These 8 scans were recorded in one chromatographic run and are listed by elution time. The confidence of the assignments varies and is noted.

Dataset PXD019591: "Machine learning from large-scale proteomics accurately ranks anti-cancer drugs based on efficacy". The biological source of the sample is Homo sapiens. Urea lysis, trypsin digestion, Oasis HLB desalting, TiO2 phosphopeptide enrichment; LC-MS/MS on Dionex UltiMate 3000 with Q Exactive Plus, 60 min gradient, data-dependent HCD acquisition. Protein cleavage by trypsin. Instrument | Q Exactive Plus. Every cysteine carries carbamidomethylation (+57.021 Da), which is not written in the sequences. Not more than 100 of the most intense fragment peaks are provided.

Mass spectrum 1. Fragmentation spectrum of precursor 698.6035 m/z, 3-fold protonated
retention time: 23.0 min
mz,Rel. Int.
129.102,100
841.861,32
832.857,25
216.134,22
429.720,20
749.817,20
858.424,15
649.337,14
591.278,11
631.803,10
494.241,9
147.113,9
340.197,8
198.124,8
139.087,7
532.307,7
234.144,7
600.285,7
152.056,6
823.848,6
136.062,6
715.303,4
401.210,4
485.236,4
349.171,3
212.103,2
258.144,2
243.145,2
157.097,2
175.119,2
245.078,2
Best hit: SKPSS(+79.97)S(+79.97)EEDEGPGDKQEK
Confidence in the match: very low, 35%
Alternatives: SKPS(+79.97)SS(+79.97)EEDEGPGDKQEK - very low, 30%; SKPS(+79.97)S(+79.97)SEEDEGPGDKQEK - very low, 10%; S(+79.97)KPSSS(+79.97)EEDEGPGDKQEK - very low, 5%
Source protein: DNA repair protein complementing XP-C cells (XPC, Q01831) | Protein's organism: Homo sapiens | Measured neutral mass: 2092.789 Da
Assigned peaks, taking the likeliest candidate:
mz,ion
147.113,y1
532.307,y4
401.210,y7²⁺
858.424,y8
429.720,y8²⁺
494.241,y9²⁺
216.134,b2
157.097,b3²⁺
129.102,y1-H2O
258.144,y2-H2O
485.236,y9-H2O²⁺
715.303,y13-H3PO4²⁺
198.124,b2-H2O
212.103,int(GPG)

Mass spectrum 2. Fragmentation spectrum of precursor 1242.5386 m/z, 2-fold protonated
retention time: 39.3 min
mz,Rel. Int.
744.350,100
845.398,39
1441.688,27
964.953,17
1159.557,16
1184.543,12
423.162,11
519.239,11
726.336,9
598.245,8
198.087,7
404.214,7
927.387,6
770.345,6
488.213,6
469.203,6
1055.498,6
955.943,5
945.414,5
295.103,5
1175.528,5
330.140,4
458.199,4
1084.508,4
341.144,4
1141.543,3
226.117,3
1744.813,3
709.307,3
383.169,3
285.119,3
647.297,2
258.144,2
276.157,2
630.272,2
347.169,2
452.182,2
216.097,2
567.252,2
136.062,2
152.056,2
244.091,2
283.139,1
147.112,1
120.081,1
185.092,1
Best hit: QGGSQPSSFS(+79.97)PGQSQVTPQDQEK
Confidence in the match: moderate, 65%
Alternatives: QGGSQPSS(+79.97)FSPGQSQVTPQDQEK - very low, 20%; QGGSQPS(+79.97)SFSPGQSQVTPQDQEK - very low, 10%
Source protein: Cleavage stimulation factor subunit 2 tau variant (CSTF2T, Q9H0L4) | Protein's organism: Homo sapiens | Measured neutral mass: 2483.063 Da
Assigned peaks, taking the likeliest candidate:
mz,ion
147.112,y1
276.157,y2
404.214,y3
519.239,y4
647.297,y5
744.350,y6
845.398,y7
1159.557,y10
1441.688,y13
330.140,b4
458.199,b5
258.144,y2-H2O
630.272,y5-NH3
726.336,y6-H2O
1055.498,y9-NH3
1141.543,y10-H2O
1744.813,y16-H3PO4
964.953,y18-H3PO4²⁺
185.092,int(PS)
198.087,int(SQ-H2O)
216.097,int(SQ)
226.117,int(QP)
244.091,int(QD)
283.139,int(PGQ)
341.144,int(PQD)
469.203,int(PQDQ)
598.245,int(PQDQE)
120.081,imm. F

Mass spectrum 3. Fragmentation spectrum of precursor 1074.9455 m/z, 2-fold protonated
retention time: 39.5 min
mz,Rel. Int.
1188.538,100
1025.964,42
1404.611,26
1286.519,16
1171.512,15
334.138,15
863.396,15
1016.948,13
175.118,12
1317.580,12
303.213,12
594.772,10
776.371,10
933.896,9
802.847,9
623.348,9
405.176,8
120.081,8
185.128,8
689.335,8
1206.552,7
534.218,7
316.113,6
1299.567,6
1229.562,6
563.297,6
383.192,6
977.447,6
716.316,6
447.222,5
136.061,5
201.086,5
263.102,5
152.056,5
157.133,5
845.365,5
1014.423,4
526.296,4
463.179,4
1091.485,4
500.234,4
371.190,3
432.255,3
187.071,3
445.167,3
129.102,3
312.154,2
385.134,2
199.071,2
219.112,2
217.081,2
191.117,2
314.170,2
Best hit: IAFDAESEPNNSSGS(+79.97)MEKR
Confidence in the match: high, 85%
Alternatives: IAFDAESEPNNSS(+79.97)GSMEKR - very low, 15%
Monoisotopic mass: 2147.8831 Da | Source protein: Engulfment and cell motility protein 1 (ELMO1, Q92556) | Protein's organism: Homo sapiens | Measured neutral mass: 2147.876 Da
Assigned peaks, taking the likeliest candidate:
mz,ion
175.118,y1
303.213,y2
432.255,y3
563.297,y4
1286.519,y11
185.128,b2
447.222,b4
689.335,y6-H3PO4
776.371,y7-H3PO4
863.396,y8-H3PO4
977.447,y9-H3PO4
1091.485,y10-H3PO4
594.772,y11-H3PO4²⁺
1317.580,y12-H3PO4
1404.611,y13-H3PO4
802.847,y15-H3PO4²⁺
933.896,y17-H3PO4²⁺
716.316,b7-H2O
845.365,b8-H2O
157.133,a2
1025.964,precursor-H3PO4²⁺
187.071,int(DA)
191.117,int(AF-CO)
199.071,int(ES-H2O)
201.086,int(AE)
217.081,int(ES)
219.112,int(AF)
263.102,int(FD)
316.113,int(DAE)
334.138,int(AFD)
405.176,int(AFDA)
463.179,int(FDAE)
120.081,imm. F

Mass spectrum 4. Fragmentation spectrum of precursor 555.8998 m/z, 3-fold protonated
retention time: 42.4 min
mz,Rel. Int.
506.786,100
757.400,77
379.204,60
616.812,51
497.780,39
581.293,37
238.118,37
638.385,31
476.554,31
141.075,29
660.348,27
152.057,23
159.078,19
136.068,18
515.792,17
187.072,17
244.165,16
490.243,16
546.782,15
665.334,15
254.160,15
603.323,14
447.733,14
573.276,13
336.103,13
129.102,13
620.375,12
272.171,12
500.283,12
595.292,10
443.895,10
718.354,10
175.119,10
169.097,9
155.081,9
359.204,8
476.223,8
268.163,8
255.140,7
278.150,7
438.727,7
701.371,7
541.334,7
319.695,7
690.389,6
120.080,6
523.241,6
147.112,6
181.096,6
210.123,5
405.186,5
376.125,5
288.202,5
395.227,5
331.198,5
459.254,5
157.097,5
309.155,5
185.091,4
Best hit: S(+79.97)APAS(+79.97)PTHPGLMSPR
Confidence in the match: very high, 99%
Alternatives: none
Monoisotopic mass: 1664.6783 Da | Source protein: Forkhead box protein K1 (FOXK1, P85037) | Protein's organism: Homo sapiens | Measured neutral mass: 1664.678 Da
Assigned peaks:
mz,ion
175.119,y1
272.171,y2
359.204,y3
490.243,y4
603.323,y5
660.348,y6
757.400,y7
379.204,y7²⁺
447.733,y8²⁺
546.782,y10²⁺
476.554,y13³⁺
254.160,y2-H2O
438.727,y8-H2O²⁺
581.293,y11-H3PO4²⁺
616.812,y12-H3PO4²⁺
665.334,y13-H3PO4²⁺
238.118,b3-H3PO4
309.155,b4-H3PO4
523.241,precursor-H3PO4³⁺
155.081,int(PG)
157.097,int(SP-CO)
169.097,int(AP)
185.091,int(SP)
268.163,int(PGL)

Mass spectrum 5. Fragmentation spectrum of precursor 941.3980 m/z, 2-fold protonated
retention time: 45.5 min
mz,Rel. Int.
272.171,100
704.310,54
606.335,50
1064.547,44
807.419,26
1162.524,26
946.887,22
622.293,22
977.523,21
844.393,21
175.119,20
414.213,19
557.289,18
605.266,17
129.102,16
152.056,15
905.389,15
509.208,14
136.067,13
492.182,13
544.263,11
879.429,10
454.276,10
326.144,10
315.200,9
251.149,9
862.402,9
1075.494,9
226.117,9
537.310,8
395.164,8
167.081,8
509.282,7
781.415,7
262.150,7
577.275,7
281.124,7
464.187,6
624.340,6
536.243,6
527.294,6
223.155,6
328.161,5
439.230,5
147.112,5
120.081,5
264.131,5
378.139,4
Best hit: NS(+79.97)PNNISGISNPPGT(+79.97)PR
Confidence in the match: very high, 99%
Alternatives: none
Monoisotopic mass: 1880.7819 Da | Source protein: Single-stranded DNA-binding protein 3 (SSBP3, Q9BWW4) | Protein's organism: Homo sapiens | Measured neutral mass: 1880.781 Da
Assigned peaks:
mz,ion
175.119,y1
272.171,y2
704.310,y6
905.389,y8
1075.494,y10
1162.524,y11
509.282,y5-H3PO4
606.335,y6-H3PO4
807.419,y8-H3PO4
977.523,y10-H3PO4
1064.547,y11-H3PO4
281.124,b3-H3PO4
395.164,b4-H3PO4
509.208,b5-H3PO4
622.293,b6-H3PO4
879.429,b9-H3PO4
326.144,int(PNN)
439.230,int(PNNI)

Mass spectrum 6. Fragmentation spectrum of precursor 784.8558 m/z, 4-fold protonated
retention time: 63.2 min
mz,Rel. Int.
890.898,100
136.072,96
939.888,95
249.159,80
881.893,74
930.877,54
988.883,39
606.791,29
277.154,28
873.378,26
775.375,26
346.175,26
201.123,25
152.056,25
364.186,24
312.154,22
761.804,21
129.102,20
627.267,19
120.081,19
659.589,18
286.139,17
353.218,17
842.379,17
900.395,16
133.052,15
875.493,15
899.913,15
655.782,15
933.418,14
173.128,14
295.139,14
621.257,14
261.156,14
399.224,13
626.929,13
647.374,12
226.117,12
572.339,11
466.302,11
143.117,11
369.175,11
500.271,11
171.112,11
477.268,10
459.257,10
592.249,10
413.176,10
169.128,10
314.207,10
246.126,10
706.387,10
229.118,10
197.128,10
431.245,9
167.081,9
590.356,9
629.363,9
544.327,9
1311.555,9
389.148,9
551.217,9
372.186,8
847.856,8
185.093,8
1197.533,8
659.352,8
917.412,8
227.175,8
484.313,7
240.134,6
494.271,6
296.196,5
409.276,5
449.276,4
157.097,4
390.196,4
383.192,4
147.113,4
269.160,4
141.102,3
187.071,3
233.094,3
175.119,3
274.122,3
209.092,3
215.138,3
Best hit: LYSLLGIDLTAPSNNSS(+79.97)PRDS(+79.97)PCKENK
Confidence in the match: moderate, 80%
Alternatives: LYSLLGIDLTAPSNNS(+79.97)SPRDS(+79.97)PCKENK - very low, 15%
Source protein: Protein strawberry notch homolog 1 (SBNO1, A3KN83) | Protein's organism: Homo sapiens | Measured neutral mass: 3135.394 Da
Assigned peaks, taking the likeliest candidate:
mz,ion
147.113,y1
261.156,y2
390.196,y3
775.375,y6
655.782,y10²⁺
988.883,y16²⁺
659.589,y16³⁺
277.154,b2
364.186,b3
477.268,b4
590.356,b5
647.374,b6
875.493,b8
129.102,y1-H2O
372.186,y3-H2O
606.791,y10-H3PO4²⁺
847.856,y14-H3PO4²⁺
939.888,y16-H3PO4²⁺
346.175,b3-H2O
459.257,b4-H2O
572.339,b5-H2O
629.363,b6-H2O
249.159,a2
449.276,a4
286.139,int(GID)
296.196,int(SLL-H2O)
314.207,int(SLL)
399.224,int(LGID)
413.176,int(PSNN)

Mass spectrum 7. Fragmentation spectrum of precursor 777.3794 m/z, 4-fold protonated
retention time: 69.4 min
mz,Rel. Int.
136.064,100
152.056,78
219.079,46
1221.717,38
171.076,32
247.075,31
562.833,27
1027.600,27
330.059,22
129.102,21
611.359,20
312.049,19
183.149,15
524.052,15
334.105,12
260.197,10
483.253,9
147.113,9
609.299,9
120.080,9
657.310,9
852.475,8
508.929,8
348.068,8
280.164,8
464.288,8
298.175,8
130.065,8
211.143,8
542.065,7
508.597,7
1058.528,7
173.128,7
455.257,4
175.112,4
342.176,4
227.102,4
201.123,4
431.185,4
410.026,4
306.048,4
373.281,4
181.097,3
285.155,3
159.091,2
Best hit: DMSPLSETEMALGKDVT(+79.97)PPPETEVVLIK
Confidence in the match: moderate, 75%
Alternatives: DMSPLS(+79.97)ETEMALGKDVTPPPETEVVLIK - very low, 5%
Source protein: Microtubule-associated protein 4 (MAP4, P27816) | Protein's organism: Homo sapiens | Measured neutral mass: 3105.488 Da
Assigned peaks, taking the likeliest candidate:
mz,ion
147.113,y1
260.197,y2
373.281,y3
1027.600,y9
562.833,y10²⁺
1221.717,y11
611.359,y11²⁺
247.075,b2
334.105,b3
129.102,y1-H2O
852.475,y16-H3PO4²⁺
219.079,a2
280.164,int(SPL-H2O)
298.175,int(SPL)
657.310,int(PLSETE)

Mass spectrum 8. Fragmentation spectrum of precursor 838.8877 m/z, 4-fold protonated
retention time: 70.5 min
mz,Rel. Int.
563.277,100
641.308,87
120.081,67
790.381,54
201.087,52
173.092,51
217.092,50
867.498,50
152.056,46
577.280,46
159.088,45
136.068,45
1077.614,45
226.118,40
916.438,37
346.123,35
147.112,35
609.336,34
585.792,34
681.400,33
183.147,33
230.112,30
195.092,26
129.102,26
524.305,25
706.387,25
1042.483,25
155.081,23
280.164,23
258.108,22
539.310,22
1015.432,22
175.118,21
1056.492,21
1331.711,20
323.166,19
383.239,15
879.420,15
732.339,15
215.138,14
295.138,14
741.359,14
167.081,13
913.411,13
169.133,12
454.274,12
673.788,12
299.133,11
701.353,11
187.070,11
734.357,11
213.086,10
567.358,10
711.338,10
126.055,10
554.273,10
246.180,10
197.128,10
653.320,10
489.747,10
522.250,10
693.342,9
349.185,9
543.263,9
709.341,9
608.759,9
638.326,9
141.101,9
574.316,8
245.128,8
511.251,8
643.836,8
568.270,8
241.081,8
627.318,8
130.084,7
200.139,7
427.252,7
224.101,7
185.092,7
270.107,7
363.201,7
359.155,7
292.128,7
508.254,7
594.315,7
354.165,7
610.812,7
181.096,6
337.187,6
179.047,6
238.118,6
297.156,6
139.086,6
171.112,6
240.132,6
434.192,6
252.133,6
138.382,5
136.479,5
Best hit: FPSNLEVEAS(+79.97)PQASSAEVNAS(+79.97)PLWNLAHVK
Confidence in the match: low, 55%
Alternatives: FPSNLEVEASPQAS(+79.97)SAEVNAS(+79.97)PLWNLAHVK - very low, 15%; FPSNLEVEASPQASS(+79.97)AEVNAS(+79.97)PLWNLAHVK - very low, 10%; FPS(+79.97)NLEVEASPQASSAEVNAS(+79.97)PLWNLAHVK - very low, 5%
Source protein: STAGA complex 65 subunit gamma (SUPT7L, O94864) | Protein's organism: Homo sapiens | Measured neutral mass: 3351.522 Da
Assigned peaks, taking the likeliest candidate:
mz,ion
147.112,y1
246.180,y2
383.239,y3
454.274,y4
567.358,y5
681.400,y6
1077.614,y9
539.310,y9²⁺
245.128,b2
916.438,b8
129.102,y1-H2O
130.084,y1-NH3
609.336,y11-H3PO4²⁺
1331.711,y12-H3PO4
1056.492,b10-H3PO4
297.156,int(PQA)
299.133,int(PSN)
120.081,imm. F